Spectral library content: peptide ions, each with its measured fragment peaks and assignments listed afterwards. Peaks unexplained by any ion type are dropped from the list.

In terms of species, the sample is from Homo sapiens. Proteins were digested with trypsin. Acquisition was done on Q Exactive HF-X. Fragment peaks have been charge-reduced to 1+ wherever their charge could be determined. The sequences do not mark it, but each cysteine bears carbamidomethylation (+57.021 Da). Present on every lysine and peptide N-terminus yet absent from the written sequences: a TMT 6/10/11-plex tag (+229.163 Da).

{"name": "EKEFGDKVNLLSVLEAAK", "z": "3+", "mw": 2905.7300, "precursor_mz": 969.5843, "mass": [120.081, 230.170, 359.213, 376.276, 447.313, 518.350, 647.393, 716.471, 760.478, 845.515, 859.548, 946.579, 992.583, 1059.660, 1164.632, 1172.747, 1286.790, 1493.897, 1521.891, 1592.962, 1620.959, 1707.007, 1735.001, 1743.117, 1820.092, 1848.087, 1915.167, 1933.176, 1961.170, 2020.206, 2030.191, 2048.202, 2062.235, 2129.258, 2147.272, 2260.354, 2389.400, 2460.434, 2531.469, 2548.536, 2906.742], "i": [21, 362, 25, 171, 104, 137, 98, 18, 81, 39, 43, 119, 12, 59, 163, 21, 30, 20, 56, 53, 56, 24, 217, 123, 85, 135, 19, 35, 130, 24, 73, 118, 16, 54, 62, 51, 73, 37, 21, 25, 999], "ann": ["imm. F", "whole tag", "b1", "y1", "y2", "y3", "y4", "b2", "y5", "b3", "y6", "y7", "b4", "y8", "b6", "y9", "y10", "a7", "b7", "a8", "b8", "a9", "b9", "y12", "a10", "b10", "y14", "a11", "b11", "a12", "b12-H2O", "b12", "y15", "b13-H2O", "b13", "b14", "b15", "b16", "b17", "y17", "precursor"]}
ID confidence: confident, 99%

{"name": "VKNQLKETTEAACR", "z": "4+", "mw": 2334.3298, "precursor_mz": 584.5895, "mass": [102.055, 112.087, 133.043, 158.092, 175.119, 230.170, 301.244, 318.123, 329.239, 477.224, 800.539, 808.359, 900.602, 928.598, 937.406, 1013.687, 1041.683, 1294.661, 1398.941, 1407.745, 1527.983, 1535.806, 1629.029, 1649.846, 1730.077, 1831.128, 1859.121, 1930.159, 2001.196, 2007.108, 2335.338], "i": [11, 10, 17, 14, 63, 129, 14, 21, 13, 31, 16, 21, 15, 32, 18, 15, 13, 19, 12, 19, 28, 11, 16, 17, 20, 25, 93, 77, 32, 30, 999], "ann": ["imm. E", "imm. R-NH3", "imm. C(cam)", "y1-NH3", "y1", "whole tag", "a1", "y2-NH3", "b1", "y4", "b3", "y7", "a4", "b4", "y8", "a5", "b5", "y9", "b6", "y10", "b7", "y11", "b8", "y12", "b9", "a10", "b10", "b11", "b12", "y13", "precursor"]}
ID confidence: confident, 99%

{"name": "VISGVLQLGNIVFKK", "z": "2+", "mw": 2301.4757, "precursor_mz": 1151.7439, "mass": [120.081, 230.170, 242.150, 301.244, 329.239, 357.213, 376.276, 414.327, 442.323, 529.355, 568.366, 586.376, 657.450, 685.445, 733.534, 798.529, 880.603, 898.593, 926.588, 979.672, 1039.672, 1092.755, 1096.693, 1206.798, 1210.735, 1263.819, 1323.821, 1376.903, 1422.891, 1487.939, 1504.960, 1618.046, 1774.135, 1861.167, 1927.214, 1974.255, 2302.485], "i": [23, 800, 20, 241, 473, 23, 207, 46, 270, 149, 26, 243, 139, 321, 150, 203, 217, 34, 218, 143, 86, 65, 30, 62, 80, 236, 62, 151, 44, 36, 101, 146, 69, 106, 54, 114, 999], "ann": ["imm. F", "whole tag", "internal-LQ", "a1", "b1", "internal-ISGV", "y1", "a2", "b2", "b3", "b4-H2O", "b4", "a5", "b5", "y2", "b6", "y3", "a7", "b7", "y4", "b8", "y5", "b9", "y6", "b10", "y7", "b11", "y8", "b12", "y9-NH3", "y9", "y10", "y12", "y13", "b14", "y14", "precursor"]}
ID confidence: confident, 99%